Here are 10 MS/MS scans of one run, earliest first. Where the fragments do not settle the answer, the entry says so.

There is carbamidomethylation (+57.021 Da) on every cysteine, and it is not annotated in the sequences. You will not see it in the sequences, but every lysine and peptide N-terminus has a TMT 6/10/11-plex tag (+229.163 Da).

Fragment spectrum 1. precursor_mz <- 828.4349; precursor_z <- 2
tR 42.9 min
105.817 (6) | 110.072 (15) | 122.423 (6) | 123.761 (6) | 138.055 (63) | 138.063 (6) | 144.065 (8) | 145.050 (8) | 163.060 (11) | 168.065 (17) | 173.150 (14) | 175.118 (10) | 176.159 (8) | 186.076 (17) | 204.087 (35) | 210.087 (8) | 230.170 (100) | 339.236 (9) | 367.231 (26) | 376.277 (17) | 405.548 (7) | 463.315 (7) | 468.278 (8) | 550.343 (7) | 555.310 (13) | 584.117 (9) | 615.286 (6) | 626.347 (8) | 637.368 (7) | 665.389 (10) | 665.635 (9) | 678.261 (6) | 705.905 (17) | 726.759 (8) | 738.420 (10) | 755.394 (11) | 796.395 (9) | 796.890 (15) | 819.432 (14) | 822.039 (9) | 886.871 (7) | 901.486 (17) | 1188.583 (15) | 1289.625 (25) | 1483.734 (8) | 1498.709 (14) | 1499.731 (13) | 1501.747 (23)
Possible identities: {"HTSAEYTSSSK": 0.99}
Assigned peaks:
376.277 y1
463.315 y2
550.343 y3
637.368 y4
738.420 y5
901.486 y6
1188.583 y9
1289.625 y10
367.231 b1
468.278 b2
555.310 b3
626.347 b4
755.394 b5
339.236 a1
819.432 p-H2O^2+
110.072 imm. H
230.170 whole tag

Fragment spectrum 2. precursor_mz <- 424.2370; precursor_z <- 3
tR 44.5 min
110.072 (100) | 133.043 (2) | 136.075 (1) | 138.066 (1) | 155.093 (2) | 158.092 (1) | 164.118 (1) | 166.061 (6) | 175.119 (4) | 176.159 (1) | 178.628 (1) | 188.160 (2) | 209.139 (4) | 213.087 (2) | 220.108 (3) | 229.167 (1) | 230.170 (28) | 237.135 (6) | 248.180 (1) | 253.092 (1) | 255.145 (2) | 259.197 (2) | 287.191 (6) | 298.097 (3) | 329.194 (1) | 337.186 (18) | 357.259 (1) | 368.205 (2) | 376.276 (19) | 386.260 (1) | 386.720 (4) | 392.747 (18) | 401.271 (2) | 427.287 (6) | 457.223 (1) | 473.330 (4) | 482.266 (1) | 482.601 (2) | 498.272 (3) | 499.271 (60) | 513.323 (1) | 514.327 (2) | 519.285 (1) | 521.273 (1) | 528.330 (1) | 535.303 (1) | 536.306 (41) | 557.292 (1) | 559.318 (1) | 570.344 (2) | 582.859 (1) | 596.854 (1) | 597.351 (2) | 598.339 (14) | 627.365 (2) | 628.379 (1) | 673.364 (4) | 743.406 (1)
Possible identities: {"GPDVHCK": 0.99}
Assigned peaks:
376.276 y1
536.306 y2
673.364 y3
337.186 y3^2+
386.720 y4^2+
287.191 b1
499.271 b3
598.339 b4
368.205 b5^2+
259.197 a1
570.344 a4
209.139 int. VH-CO
213.087 int. PD
237.135 int. VH
298.097 int. HC
110.072 imm. H
133.043 imm. C(cam)
230.170 whole tag

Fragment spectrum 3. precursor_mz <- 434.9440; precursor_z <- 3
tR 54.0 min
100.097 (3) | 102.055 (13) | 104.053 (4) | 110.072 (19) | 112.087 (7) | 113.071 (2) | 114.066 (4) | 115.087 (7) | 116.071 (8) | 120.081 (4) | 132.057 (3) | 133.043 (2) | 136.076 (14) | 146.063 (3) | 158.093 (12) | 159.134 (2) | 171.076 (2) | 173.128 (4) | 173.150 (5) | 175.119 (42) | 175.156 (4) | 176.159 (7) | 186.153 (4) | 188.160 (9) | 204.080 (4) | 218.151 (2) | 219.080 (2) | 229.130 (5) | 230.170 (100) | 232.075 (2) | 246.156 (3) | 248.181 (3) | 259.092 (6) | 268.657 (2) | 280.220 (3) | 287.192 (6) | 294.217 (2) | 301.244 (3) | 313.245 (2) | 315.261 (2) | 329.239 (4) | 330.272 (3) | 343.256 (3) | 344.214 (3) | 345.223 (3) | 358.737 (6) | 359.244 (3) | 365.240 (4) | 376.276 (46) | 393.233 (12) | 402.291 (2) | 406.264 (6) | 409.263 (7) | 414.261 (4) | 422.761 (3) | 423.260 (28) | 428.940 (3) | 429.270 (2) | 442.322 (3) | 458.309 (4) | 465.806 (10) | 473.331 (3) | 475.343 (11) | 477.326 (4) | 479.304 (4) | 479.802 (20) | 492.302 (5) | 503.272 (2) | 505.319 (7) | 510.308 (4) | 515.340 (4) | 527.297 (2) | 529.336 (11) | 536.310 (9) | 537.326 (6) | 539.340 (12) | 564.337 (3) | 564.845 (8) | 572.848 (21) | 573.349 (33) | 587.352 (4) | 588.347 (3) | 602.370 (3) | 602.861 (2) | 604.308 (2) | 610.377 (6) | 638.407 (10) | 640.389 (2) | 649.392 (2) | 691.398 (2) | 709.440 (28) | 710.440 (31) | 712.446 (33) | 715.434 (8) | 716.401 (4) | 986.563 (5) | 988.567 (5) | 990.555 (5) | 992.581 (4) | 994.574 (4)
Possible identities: {"KEELVAR": 0.99}
Assigned peaks:
175.119 y1
246.156 y2
345.223 y3
458.309 y4
587.352 y5
716.401 y6
294.217 b1^2+
358.737 b2^2+
423.260 b3^2+
479.802 b4^2+
529.336 b5^2+
158.093 y1-NH3
229.130 y2-NH3
428.940 p-H2O^3+
429.270 p-NH3^3+
102.055 imm. E
112.087 imm. R-NH3
230.170 whole tag

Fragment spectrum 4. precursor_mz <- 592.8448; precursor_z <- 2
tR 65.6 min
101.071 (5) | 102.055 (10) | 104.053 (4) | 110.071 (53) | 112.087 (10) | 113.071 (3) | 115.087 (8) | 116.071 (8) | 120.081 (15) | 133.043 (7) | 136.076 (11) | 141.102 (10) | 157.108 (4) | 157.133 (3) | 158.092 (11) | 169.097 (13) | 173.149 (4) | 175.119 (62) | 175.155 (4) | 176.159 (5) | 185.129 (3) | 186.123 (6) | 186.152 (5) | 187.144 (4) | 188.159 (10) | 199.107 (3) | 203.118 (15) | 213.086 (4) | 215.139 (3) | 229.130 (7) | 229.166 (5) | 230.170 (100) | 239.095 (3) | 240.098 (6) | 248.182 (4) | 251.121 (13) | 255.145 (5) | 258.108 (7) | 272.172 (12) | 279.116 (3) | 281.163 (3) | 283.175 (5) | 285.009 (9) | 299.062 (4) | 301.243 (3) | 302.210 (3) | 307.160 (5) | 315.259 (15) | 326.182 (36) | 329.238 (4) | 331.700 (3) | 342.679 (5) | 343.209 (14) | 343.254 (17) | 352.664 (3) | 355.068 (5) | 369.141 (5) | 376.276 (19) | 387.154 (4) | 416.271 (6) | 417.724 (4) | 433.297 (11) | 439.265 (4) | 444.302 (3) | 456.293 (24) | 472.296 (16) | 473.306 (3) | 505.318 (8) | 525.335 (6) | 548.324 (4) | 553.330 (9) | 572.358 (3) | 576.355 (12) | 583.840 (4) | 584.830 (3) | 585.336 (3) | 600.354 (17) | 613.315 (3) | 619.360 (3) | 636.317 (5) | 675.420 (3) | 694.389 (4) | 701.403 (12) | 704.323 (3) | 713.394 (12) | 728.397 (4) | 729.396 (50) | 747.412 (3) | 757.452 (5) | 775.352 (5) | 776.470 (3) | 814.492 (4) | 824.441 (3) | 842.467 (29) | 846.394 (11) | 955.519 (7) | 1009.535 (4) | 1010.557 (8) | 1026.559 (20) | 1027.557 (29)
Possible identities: {"IEQELPAR": 0.99}
Assigned peaks:
175.119 y1
343.209 y3
456.293 y4
585.336 y5
713.394 y6
343.254 b1
472.296 b2
600.354 b3
729.396 b4
157.108 y1-H2O
158.092 y1-NH3
229.130 y2-NH3
326.182 y3-NH3
439.265 y4-NH3
315.259 a1
444.302 a2
572.358 a3
701.403 a4
583.840 p-H2O^2+
101.071 imm. Q
102.055 imm. E
112.087 imm. R-NH3
230.170 whole tag

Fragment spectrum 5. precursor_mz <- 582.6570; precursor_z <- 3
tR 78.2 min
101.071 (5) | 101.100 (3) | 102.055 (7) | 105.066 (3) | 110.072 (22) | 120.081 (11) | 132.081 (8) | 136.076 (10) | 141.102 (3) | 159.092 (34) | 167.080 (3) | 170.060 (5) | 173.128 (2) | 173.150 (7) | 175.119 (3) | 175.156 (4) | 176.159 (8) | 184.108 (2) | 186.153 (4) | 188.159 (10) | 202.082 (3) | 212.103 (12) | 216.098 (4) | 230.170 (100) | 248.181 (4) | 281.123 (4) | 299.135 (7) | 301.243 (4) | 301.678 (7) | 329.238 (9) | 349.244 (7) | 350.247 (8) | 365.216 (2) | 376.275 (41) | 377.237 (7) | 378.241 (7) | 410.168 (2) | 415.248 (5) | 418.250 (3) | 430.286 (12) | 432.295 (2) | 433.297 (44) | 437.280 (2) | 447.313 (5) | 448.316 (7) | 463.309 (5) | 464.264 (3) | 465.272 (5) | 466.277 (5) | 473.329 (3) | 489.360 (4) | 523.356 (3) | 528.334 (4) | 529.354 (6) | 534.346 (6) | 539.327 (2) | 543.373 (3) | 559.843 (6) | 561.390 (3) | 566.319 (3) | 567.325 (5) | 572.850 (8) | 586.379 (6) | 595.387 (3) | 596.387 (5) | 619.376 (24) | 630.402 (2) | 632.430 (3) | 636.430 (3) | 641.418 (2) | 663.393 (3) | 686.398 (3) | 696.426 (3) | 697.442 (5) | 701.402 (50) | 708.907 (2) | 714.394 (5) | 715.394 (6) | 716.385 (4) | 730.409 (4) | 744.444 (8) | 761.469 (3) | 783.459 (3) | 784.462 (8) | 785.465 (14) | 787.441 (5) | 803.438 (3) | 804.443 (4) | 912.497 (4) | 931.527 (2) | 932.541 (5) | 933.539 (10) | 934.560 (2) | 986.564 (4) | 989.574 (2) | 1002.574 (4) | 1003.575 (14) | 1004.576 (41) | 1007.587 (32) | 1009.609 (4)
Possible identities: {"VTVGDPNSQWGK": 0.99}
Assigned peaks:
376.275 y1
433.297 y2
619.376 y3
329.238 b1
430.286 b2
529.354 b3
586.379 b4
701.402 b5
912.497 b7
301.678 y3-NH3^2+
730.409 y4-NH3
301.243 a1
281.123 int. PNS-H2O
299.135 int. PNS
101.071 imm. Q
159.092 imm. W
230.170 whole tag

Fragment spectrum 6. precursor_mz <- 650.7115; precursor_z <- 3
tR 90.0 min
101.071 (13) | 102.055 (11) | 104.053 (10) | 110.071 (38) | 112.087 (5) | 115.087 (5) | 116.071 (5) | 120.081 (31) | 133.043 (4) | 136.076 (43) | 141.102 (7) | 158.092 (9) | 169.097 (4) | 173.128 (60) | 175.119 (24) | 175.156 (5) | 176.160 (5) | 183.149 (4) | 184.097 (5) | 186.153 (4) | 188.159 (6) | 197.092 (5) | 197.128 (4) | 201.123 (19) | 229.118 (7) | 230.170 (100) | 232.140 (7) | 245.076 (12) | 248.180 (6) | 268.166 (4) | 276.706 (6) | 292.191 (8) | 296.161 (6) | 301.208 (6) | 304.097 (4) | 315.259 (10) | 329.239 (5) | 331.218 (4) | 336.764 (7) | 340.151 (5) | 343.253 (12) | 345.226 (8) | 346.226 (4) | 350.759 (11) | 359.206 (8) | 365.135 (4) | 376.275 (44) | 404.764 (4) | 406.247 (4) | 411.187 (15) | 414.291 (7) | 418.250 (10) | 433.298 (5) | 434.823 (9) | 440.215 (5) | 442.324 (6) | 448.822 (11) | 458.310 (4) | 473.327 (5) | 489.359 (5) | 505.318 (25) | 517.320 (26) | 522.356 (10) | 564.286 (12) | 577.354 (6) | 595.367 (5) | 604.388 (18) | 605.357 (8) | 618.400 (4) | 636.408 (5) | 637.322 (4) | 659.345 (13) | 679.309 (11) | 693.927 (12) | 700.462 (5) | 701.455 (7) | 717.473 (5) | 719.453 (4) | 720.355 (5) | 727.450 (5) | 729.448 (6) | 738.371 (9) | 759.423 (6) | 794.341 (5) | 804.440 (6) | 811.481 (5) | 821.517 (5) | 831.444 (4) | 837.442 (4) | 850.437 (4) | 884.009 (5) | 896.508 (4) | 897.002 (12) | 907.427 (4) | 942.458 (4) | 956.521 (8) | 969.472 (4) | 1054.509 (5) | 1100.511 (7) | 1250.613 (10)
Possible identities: {"IKPVFIDDANFGR": 0.99}
Assigned peaks:
175.119 y1
232.140 y2
564.286 y5
679.309 y6
794.341 y7
907.427 y8
1054.509 y9
1250.613 y11
804.440 y12^2+
343.253 b1
350.759 b2^2+
448.822 b4^2+
522.356 b5^2+
636.408 b7^2+
693.927 b8^2+
729.448 b9^2+
158.092 y1-NH3
315.259 a1
112.087 imm. R-NH3
120.081 imm. F
230.170 whole tag

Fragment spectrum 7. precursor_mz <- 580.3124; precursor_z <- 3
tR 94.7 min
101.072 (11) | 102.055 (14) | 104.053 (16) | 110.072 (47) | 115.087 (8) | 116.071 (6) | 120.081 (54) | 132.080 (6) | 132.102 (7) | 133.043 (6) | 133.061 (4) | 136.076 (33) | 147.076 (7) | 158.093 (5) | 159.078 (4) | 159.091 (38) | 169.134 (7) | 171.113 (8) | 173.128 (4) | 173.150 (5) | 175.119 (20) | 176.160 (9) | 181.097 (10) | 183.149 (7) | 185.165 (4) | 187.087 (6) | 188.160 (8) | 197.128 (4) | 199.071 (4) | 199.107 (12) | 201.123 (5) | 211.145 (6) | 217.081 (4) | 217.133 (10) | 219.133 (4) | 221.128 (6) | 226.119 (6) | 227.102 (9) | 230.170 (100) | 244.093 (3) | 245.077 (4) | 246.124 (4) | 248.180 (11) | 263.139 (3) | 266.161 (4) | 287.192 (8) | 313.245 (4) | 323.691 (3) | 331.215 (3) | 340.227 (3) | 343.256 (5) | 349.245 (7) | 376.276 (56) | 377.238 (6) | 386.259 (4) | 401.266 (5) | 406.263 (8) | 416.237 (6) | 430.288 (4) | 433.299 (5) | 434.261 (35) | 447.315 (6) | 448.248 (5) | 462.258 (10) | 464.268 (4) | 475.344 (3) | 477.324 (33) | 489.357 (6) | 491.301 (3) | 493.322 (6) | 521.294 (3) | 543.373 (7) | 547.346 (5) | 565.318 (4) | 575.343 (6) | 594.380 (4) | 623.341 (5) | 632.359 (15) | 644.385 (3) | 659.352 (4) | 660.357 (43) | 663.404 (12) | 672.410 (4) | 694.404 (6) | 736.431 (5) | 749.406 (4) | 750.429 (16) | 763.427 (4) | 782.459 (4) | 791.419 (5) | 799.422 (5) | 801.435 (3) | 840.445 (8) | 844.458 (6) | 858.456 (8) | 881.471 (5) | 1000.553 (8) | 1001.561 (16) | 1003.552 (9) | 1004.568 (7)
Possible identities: {"GFPEPTMSWTK": 0.99}
Assigned peaks:
376.276 y1
477.324 y2
663.404 y3
750.429 y4
881.471 y5
287.192 b1
434.261 b2
660.357 b4
858.456 b6
323.691 y3-NH3^2+
840.445 b6-H2O
406.263 a2
632.359 a4
102.055 imm. E
104.053 imm. M
120.081 imm. F
159.091 imm. W
230.170 whole tag

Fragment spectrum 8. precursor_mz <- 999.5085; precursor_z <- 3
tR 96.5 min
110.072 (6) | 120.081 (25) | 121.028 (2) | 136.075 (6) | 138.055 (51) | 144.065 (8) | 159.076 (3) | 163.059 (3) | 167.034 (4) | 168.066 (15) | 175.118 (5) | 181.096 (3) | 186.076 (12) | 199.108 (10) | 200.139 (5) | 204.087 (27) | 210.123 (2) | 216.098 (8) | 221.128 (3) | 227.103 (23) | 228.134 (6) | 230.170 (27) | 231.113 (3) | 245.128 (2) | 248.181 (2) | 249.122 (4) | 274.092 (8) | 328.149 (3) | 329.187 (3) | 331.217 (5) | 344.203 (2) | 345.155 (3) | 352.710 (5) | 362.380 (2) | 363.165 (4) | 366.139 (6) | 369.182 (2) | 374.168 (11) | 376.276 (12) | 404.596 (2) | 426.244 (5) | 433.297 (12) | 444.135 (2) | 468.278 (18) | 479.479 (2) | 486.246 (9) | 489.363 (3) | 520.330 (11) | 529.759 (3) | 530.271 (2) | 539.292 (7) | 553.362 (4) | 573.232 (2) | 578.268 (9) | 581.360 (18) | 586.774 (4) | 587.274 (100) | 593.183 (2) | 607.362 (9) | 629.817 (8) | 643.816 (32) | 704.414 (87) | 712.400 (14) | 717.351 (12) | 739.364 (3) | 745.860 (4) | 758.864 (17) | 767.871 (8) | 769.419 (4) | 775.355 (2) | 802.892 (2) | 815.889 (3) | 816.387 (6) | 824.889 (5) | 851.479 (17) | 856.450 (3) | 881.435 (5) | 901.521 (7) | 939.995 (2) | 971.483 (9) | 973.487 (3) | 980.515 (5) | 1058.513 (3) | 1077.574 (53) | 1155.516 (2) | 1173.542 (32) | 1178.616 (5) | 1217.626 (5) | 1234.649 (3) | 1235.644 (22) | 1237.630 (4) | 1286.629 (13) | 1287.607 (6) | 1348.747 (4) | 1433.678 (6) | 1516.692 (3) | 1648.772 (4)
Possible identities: {"THIMGSDSDIFTNIGTPEFPSSGK": 0.99}
Assigned peaks:
376.276 y1
433.297 y2
520.330 y3
607.362 y4
704.414 y5
352.710 y5^2+
851.479 y6
426.244 y6^2+
980.515 y7
1077.574 y8
539.292 y8^2+
1178.616 y9
1235.644 y10
1348.747 y11
331.217 b1
468.278 b2
581.360 b3
712.400 b4
769.419 b5
856.450 b6
971.483 b7
486.246 b7^2+
1058.513 b8
529.759 b8^2+
1173.542 b9
587.274 b9^2+
1286.629 b10
643.816 b10^2+
1433.678 b11
717.351 b11^2+
767.871 b12^2+
1648.772 b13
824.889 b13^2+
881.435 b14^2+
344.203 y5-NH3^2+
1217.626 y10-H2O
1155.516 b9-H2O
578.268 b9-H2O^2+
758.864 b12-H2O^2+
815.889 b13-H2O^2+
816.387 b13-NH3^2+
553.362 a3
159.076 int. GT
181.096 int. TP-H2O
199.108 int. TP
200.139 int. NI-CO
216.098 int. TN
221.128 int. FT-CO
227.103 int. PE
228.134 int. NI
231.113 int. FT-H2O
245.128 int. FP
249.122 int. FT
328.149 int. TPE
345.155 int. FTN-H2O
363.165 int. FTN
374.168 int. PEF
110.072 imm. H
120.081 imm. F
230.170 whole tag

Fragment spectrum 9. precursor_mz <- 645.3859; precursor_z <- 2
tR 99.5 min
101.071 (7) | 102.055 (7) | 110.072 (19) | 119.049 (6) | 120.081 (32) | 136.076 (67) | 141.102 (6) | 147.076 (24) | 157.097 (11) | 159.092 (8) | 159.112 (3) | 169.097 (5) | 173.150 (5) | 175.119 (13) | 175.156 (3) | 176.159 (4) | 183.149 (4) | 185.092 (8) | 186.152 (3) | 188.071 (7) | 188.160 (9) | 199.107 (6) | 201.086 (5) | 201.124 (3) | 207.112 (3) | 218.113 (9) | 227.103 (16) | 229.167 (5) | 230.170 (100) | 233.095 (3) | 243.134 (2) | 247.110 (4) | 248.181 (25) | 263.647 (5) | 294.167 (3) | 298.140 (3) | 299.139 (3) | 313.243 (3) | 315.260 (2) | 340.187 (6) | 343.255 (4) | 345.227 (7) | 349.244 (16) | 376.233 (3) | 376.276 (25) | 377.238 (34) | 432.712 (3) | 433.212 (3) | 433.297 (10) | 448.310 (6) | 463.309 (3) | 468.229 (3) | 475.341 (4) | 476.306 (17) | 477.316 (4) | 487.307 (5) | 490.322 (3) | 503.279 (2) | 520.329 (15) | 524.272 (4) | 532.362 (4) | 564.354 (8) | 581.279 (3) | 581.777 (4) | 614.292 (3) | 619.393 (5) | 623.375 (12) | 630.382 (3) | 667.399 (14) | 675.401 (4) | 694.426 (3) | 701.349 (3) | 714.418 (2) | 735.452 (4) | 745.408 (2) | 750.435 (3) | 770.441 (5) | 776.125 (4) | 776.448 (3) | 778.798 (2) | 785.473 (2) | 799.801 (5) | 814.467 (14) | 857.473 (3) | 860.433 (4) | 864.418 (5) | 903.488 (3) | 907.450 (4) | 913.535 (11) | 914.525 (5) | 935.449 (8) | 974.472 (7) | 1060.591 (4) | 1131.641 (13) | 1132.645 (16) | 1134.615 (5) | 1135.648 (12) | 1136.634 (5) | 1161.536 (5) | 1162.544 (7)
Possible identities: {"FVFFSGK": 0.99}
Assigned peaks:
376.276 y1
433.297 y2
520.329 y3
667.399 y4
814.467 y5
913.535 y6
377.238 b1
476.306 b2
623.375 b3
770.441 b4
857.473 b5
349.244 a1
448.310 a2
120.081 imm. F
230.170 whole tag
Likely co-fragmented peptide: ICLEDNVLMSGVK, charge 3, m/z 646.03; its peaks: y2 475.341, y3 532.362, y4 619.393, b4 745.408, y5 750.435, b5 860.433

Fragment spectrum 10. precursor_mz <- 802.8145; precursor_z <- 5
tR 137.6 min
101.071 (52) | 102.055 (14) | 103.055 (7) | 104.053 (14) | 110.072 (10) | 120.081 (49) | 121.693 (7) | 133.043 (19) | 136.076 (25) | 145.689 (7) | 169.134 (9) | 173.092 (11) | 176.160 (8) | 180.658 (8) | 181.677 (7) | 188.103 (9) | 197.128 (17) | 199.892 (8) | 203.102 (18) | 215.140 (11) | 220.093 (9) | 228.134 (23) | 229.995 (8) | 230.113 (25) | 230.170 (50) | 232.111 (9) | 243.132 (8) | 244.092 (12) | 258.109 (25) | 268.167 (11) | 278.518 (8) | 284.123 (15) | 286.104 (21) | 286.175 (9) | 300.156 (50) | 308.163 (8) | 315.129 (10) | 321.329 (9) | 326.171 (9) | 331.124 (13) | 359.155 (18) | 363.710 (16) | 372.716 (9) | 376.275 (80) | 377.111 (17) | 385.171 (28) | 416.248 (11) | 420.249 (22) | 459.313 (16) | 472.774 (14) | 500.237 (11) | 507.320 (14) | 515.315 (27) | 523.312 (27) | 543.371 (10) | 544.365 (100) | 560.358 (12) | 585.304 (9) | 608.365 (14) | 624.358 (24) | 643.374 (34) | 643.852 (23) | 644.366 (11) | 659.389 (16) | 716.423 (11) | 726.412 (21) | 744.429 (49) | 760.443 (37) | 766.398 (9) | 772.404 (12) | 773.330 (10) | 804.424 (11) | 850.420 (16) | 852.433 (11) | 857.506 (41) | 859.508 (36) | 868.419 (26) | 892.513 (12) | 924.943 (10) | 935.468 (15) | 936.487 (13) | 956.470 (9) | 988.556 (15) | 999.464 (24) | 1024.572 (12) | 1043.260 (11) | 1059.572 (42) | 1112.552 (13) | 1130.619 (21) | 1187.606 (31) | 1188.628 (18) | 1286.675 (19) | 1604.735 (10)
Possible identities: {"WVQTLSDQVQEGVLNTQVTQELTALMDETM(ox)K": 0.60, "WVQTLSDQVQEGVLNTQVTQELTALM(ox)DETMK": 0.25}
Assigned peaks under the best match:
376.275 y1
523.312 y2
624.358 y3
868.419 y5
999.464 y6
500.237 y6^2+
1112.552 y7
416.248 b1
515.315 b2
643.374 b3
744.429 b4
857.506 b5
1059.572 b7
459.313 y2-CH4SO
560.358 y3-CH4SO
804.424 y5-CH4SO
850.420 y5-H2O
935.468 y6-CH4SO
726.412 b4-H2O
716.423 a4
268.167 int. LTA-H2O
286.175 int. LTA
315.129 int. QEG
331.124 int. SDQ
359.155 int. TQE
101.071 imm. Q
102.055 imm. E
104.053 imm. M
230.170 whole tag

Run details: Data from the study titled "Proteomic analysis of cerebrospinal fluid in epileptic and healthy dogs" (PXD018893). Species: Canis lupus familiaris. The sample: material: cerebrospinal fluid. The protease used was trypsin. Instrument | Q Exactive Plus.